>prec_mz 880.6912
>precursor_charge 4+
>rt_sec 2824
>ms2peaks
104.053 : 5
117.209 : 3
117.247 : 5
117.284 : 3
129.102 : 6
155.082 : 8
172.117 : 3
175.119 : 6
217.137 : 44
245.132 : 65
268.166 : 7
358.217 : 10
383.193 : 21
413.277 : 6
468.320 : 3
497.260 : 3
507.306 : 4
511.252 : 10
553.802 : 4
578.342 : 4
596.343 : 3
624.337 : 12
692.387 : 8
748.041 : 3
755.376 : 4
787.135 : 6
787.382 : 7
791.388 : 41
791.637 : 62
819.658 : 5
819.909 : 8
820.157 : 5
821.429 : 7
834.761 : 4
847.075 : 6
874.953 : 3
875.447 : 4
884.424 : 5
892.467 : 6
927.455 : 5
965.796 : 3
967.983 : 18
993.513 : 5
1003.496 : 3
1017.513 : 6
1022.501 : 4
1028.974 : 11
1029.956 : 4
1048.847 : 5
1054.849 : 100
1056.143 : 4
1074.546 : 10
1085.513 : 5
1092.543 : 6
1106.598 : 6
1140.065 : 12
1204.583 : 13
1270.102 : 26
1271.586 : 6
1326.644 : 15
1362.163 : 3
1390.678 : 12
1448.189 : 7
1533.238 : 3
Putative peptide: MLIPGLDGAIMEMNVGEERELDLTAENAFGKR - 99%
Calculated monoisotopic mass: 3518.7208 Da
Matched intensity: 85%
Backbone bonds with an ion: 23 of 31
From protein: peptidylprolyl isomerase (slyD, Q6LZQ2)
Protein positions: 51-82
Protein's organism: Methanococcus maripaludis
Observed mass: 3518.736 Da
Order not fixed by the main ion series: M1-L2, G16-E17, E18-D22, F29-K31
Labelled peaks:
ion	m/z
y29 3+	1054.85
b2	245.13
y29 4+ 13C	791.64
a2	217.14
y29 4+	791.39
y22 2+	1270.10
internal PGLD	383.19
y17 2+	967.98
y23 2+	1326.64
y21 2+	1204.58
y25 2+	1390.68
y20 2+	1140.07
b3	358.22
internal PGLDGA	511.25
y19 2+	1074.55
y30 4+ 13C	819.91
y6	692.39
internal PG	155.08
y7	821.43
internal IPG	268.17
y26 2+	1448.19
y8	892.47
y10	1106.60
y22 3+	847.08
y30 3+	1092.54
y18 2+	1017.51
y1	175.12
y25 3+	927.46
y30 4+ 13C2	820.16
y30 4+	819.66
Imm-M	104.05
y9	993.51
y8-NH3	875.45
y4	507.31
y5	578.34
y28 3+	1022.50
y10 2+	553.80
y26 3+	965.80
y24 2+	1362.16
y15 2+	874.95
y28 2+	1533.24
y27 3+	1003.50
y9 2+	497.26

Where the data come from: Species in the dataset: Nitratidesulfovibrio vulgaris str. Hildenborough and Methanococcus maripaludis S2. The sample: treatment: monoculture; material: whole cells; medium: CCMA medium, anaerobic, 37 °C; time: stationary phase. Proteins were digested with trypsin. Which instrument and fragmentation? Orbitrap Exploris 480 and HCD.